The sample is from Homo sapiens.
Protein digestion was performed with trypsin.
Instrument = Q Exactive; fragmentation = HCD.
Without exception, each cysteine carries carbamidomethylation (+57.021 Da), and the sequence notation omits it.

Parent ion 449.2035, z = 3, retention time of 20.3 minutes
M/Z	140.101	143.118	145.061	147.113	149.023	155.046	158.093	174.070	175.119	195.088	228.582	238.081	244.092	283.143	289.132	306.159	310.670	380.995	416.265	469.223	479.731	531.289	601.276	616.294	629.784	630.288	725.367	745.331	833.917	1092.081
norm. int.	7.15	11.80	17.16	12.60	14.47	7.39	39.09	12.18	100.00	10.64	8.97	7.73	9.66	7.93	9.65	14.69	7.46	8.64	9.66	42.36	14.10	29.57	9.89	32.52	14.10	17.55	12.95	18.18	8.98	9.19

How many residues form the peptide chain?
11 amino acid residues.

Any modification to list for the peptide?
Modifications to report: none.

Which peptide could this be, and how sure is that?
SGNEGREFYMR
Posterior probability: 0.99

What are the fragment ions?
- y1+, 175.119
- y3+, 469.223
- y1-NH3+, 158.093
- y4+, 616.294
- y5+, 745.331
- y10++ iso1, 630.288
- b2+, 145.061
- y2+, 306.159
- y7++, 479.731
- y10++, 629.784
- int NE, 244.092
- y2-NH3+, 289.132

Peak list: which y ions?
y1, y2, y3, y4, y5, y7 and y10.

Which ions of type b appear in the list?
b2.